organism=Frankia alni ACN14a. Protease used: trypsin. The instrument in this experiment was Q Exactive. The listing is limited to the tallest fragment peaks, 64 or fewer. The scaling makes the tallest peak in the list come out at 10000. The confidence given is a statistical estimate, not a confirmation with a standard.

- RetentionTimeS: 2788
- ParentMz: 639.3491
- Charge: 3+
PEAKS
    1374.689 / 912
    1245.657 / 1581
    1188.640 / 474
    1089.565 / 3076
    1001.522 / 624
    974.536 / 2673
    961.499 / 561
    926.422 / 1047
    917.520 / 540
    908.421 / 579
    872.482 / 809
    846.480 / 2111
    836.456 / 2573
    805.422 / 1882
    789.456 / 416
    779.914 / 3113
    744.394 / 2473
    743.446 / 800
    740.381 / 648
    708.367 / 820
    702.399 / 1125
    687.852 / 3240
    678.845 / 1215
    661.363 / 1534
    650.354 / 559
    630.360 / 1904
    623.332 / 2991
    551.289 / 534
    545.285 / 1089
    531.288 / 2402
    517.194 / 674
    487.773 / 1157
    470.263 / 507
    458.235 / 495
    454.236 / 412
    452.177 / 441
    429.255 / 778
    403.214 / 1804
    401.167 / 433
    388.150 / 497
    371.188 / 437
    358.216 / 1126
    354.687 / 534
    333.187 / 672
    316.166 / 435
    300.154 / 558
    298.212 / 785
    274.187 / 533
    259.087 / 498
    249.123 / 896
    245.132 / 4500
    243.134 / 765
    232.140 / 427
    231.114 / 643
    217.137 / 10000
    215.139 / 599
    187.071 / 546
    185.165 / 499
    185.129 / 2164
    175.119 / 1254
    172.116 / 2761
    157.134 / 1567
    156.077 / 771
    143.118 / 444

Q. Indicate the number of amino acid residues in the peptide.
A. Its length is 19 residues.

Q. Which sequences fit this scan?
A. MIIAIEGVDGAGKNTLTGR
Confidence: confident
Also possible: nothing close

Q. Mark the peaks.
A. [(157.134, "int(IA-CO)"), (175.119, "y1"), (185.129, "int(IA)"), (187.071, "int(EG)"), (215.139, "int(TL)"), (217.137, "a2"), (232.140, "y2"), (243.134, "int(IE)"), (245.132, "b2"), (298.212, "int(IIA)"), (300.154, "int(IEG)"), (333.187, "y3"), (358.216, "b3"), (401.167, "int(EGVD)"), (429.255, "b4"), (487.773, "y10++"), (545.285, "y11++"), (623.332, "y13++"), (661.363, "y6"), (678.845, "y14-H2O++"), (687.852, "y14++"), (744.394, "y15++"), (779.914, "y16++"), (789.456, "y7"), (836.456, "y17++"), (846.480, "y8"), (917.520, "y9"), (974.536, "y10"), (1089.565, "y11"), (1188.640, "y12"), (1245.657, "y13"), (1374.689, "y14")]

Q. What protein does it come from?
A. Thymidylate kinase (tmk, Q0RSW2), residues 1 to 19.